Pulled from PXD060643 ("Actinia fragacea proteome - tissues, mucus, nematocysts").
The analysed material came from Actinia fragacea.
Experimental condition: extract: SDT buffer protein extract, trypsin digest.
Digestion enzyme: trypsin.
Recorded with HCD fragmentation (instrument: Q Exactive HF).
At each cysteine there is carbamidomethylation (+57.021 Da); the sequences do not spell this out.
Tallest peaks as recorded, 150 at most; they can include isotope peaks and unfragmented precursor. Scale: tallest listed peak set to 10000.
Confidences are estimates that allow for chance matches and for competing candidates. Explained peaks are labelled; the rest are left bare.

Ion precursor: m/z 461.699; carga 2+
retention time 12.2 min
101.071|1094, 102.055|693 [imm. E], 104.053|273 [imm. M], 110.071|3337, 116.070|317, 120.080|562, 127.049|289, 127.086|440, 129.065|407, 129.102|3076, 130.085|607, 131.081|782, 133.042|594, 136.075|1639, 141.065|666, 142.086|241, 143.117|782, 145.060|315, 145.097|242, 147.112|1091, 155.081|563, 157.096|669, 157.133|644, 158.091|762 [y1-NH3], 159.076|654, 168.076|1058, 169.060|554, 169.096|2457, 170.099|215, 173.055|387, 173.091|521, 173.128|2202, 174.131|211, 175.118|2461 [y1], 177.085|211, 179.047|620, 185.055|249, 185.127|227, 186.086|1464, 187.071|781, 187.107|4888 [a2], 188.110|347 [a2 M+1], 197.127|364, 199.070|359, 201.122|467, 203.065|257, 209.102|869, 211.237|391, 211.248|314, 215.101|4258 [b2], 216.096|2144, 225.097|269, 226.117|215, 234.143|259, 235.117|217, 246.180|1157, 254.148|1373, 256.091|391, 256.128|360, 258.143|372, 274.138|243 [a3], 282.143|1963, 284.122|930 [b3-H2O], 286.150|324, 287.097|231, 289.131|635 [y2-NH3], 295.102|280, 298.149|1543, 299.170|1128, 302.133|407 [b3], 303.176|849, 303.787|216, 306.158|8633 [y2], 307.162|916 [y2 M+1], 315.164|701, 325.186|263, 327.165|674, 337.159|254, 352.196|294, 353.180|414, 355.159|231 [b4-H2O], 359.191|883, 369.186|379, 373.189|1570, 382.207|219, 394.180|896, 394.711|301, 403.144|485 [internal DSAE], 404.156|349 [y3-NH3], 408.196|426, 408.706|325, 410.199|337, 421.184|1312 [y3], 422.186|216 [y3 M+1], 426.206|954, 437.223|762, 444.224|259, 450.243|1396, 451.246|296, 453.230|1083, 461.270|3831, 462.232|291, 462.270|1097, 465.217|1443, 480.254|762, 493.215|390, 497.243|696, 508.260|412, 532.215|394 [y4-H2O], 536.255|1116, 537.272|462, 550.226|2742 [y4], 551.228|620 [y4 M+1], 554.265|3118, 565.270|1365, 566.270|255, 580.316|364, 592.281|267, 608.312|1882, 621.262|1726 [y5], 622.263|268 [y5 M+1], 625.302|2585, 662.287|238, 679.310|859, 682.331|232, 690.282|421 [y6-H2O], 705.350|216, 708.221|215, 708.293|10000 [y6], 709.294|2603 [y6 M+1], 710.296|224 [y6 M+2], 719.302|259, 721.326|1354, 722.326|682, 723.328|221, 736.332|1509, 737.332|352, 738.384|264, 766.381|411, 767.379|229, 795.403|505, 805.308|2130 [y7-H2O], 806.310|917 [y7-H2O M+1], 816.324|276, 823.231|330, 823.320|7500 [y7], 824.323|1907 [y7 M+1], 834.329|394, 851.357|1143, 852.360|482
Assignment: VDSAEDMR, near certain
Chemical formula: C35H59N11O16S; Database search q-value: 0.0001; Specificity: one end was not made by the enzyme